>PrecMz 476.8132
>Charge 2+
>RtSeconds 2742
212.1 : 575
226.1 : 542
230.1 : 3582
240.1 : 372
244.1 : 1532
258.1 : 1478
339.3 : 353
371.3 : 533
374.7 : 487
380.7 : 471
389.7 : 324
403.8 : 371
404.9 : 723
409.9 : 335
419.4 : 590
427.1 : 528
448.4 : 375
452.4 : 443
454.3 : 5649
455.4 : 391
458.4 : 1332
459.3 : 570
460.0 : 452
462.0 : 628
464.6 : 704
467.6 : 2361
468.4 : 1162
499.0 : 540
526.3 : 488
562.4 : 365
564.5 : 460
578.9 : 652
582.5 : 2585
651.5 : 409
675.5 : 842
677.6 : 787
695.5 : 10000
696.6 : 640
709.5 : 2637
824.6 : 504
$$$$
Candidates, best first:
  (cam)-SLLKPLPK (medium)
Observed mass: 951.612 Da
Annotation: y6 = 695.5, y4 = 454.3, a2 = 230.1, b6 = 709.5, y5 = 582.5, prec-H2O++ = 467.6, y2 = 244.1, b2 = 258.1, y7++ = 404.9, y6 13C = 696.6, y2-H2O = 226.1, b3 = 371.3, y4 13C = 455.4, b2-H2O = 240.1, y3-H2O = 339.3

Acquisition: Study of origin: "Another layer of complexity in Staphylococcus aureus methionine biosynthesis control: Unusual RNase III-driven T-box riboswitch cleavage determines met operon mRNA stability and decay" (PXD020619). Taxonomy: Staphylococcus aureus subsp. aureus str. Newman. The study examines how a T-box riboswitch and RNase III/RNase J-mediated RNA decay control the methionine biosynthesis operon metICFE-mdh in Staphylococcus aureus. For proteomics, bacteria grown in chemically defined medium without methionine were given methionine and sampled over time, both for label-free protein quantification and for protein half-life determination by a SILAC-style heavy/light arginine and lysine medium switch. Protease: trypsin. Fragment ions were generated by CID. MS2 resolution: low (0.5 m/z tolerance).